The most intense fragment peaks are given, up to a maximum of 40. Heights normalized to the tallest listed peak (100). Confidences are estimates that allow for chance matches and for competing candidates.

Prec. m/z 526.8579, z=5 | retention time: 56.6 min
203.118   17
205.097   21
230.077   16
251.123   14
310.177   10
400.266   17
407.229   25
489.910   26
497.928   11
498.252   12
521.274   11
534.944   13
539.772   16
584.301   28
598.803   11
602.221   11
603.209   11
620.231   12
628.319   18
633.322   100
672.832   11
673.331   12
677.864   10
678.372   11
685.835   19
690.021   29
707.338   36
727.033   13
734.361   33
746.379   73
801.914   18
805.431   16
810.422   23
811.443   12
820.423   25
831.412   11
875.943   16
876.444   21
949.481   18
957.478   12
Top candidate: GFNDEGIFMQHQRIHIGENPYK, probability 99%
Molecular formula: C117H172N34O34S
Theoretical neutral mass: 2629.2496 Da
Source protein: Zinc finger protein 629 (ZNF629, Q9UEG4)
Location: 577-598
Organism: Homo sapiens
Order taken from the database: G1-F2, N3-E5, Q12-I14, G17-E18, Y21-K22
Annotated peaks:
  633.322 y_15^3
  707.338 y_6
  690.021 y_17^3
  584.301 y_14^3
  407.229 y_3
  820.423 y_7
  810.422 y_13^2
  205.097 b_2
  876.444 y_14^2+i
  949.481 y_15^2
  801.914 y_13-NH3^2
  875.943 y_14^2
  230.077 int. ND
  620.231 b_6
  957.478 y_8
  521.274 y_4
  602.221 b_6-H2O
  603.209 b_6-NH3
  678.372 y_11^2+i
  497.928 y_12^3
  677.864 y_11^2
  310.177 y_2

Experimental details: Sampled organism(s): Homo sapiens. Proteolysis was carried out with trypsin. Which fragmentation method? HCD.